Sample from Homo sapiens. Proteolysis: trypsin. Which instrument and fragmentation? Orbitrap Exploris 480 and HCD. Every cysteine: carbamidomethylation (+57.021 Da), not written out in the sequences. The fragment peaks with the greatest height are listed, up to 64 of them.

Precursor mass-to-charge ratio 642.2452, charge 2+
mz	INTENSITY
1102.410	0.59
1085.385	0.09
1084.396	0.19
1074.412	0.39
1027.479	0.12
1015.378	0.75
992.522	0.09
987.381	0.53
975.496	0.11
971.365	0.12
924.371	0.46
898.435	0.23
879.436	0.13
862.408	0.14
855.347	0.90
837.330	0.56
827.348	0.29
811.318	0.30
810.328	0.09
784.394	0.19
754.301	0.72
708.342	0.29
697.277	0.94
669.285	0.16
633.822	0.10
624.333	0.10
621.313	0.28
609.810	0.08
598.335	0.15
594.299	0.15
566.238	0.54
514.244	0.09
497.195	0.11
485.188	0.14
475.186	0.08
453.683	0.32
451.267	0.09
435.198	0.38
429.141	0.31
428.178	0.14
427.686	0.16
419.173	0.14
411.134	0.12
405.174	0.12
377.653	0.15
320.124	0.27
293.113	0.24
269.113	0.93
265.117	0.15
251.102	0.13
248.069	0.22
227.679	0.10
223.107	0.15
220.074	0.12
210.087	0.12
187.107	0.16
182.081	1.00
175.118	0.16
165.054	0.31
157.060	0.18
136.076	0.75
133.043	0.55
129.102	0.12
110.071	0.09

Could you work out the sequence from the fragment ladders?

Precursor m/z 642.2452, charge 2+, neutral mass 1282.476 Da.

y series, reading in from the C-terminus, initial value water plus a proton (19.018):
y1 182.081: +163.063 = Y
y2 269.113: +87.032 = S
y3 429.141: +160.028 = C(+57.02)
Final y -> MH+: 854.34 = residues left unassigned

b-ion ladder, read starting at the N-terminus, from a single proton (1.007):
b(n) 435.198: +434.191 = residues left unassigned
b(n) 566.238: +131.040 = M
b(n) 697.277: +131.039 = M
b(n) 754.301: +57.024 = G
b(n) 855.347: +101.046 = T
b(n) 1015.378: +160.031 = C(+57.02)
b(n) 1102.410: +87.032 = S
(MH+ - H2O) less the final b ion: 163.06 = Y

So far the sequence reads <gap 434.191>MMGTCSY, with masses in place of the unread parts.

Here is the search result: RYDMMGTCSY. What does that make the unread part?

434.191: RYD, 434.191 by calculation
Calculated mass 1282.478 Da; observed 1282.476 Da.

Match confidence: 99%
Fragment ions: {"182.08": "y1", "269.11": "y2", "429.14": "y3", "435.20": "b3", "566.24": "b4", "697.28": "b5", "754.30": "b6", "377.65": "b6^2+", "855.35": "b7", "428.18": "b7^2+", "1015.38": "b8", "1102.41": "b9", "251.10": "y2-H2O", "411.13": "y3-H2O", "837.33": "b7-H2O", "419.17": "b7-H2O^2+", "1084.40": "b9-H2O", "1085.39": "b9-NH3", "669.29": "a5", "827.35": "a7", "987.38": "a8", "1074.41": "a9", "220.07": "int(CS-CO)", "248.07": "int(CS)", "133.04": "Imm-C(cam)", "136.08": "Imm-Y"}